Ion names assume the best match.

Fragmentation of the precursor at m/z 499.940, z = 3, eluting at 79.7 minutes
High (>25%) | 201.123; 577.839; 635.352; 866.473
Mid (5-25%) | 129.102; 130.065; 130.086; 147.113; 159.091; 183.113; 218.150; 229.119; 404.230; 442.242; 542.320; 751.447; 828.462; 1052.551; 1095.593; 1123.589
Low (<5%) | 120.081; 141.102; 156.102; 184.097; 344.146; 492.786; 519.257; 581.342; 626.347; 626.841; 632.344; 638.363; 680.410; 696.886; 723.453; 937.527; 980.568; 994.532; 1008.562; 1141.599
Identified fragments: {"y1-H2O": 129.102, "y1-NH3": 130.086, "y1": 147.113, "imm(W)": 159.091, "a2": 201.123, "y2": 218.150, "b2": 229.119, "b3": 344.146, "y3": 404.230, "internal DAVR": 442.242, "y8²⁺": 492.786, "y4": 519.257, "y9²⁺": 542.320, "y10²⁺": 577.839, "y11-H2O²⁺": 626.347, "y11-NH3²⁺": 626.841, "y5": 632.344, "y11²⁺": 635.352, "y7": 828.462, "b8": 866.473}
Best hit: DLDAVRPVIDWAK, 99%
Modified residues: none; Formula: C68H108N18O20; Bond coverage: 10 of 12; Protein match: Chloroplast stem-loop binding protein of 41 kDa a (KIW84_061687, A0A9D4W580); Location: 163-175; Order not fixed by the main ion series: D1-L2, P7-V8

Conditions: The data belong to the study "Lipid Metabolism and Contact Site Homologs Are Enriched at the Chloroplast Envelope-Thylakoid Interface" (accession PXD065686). Species of origin: Lathyrus oleraceus. Conditions of this sample: material: chloroplast membrane fraction; extract: sucrose gradient membrane fraction, in-gel tryptic digest. For digestion, trypsin was used. Instrument for these spectra: Orbitrap Eclipse.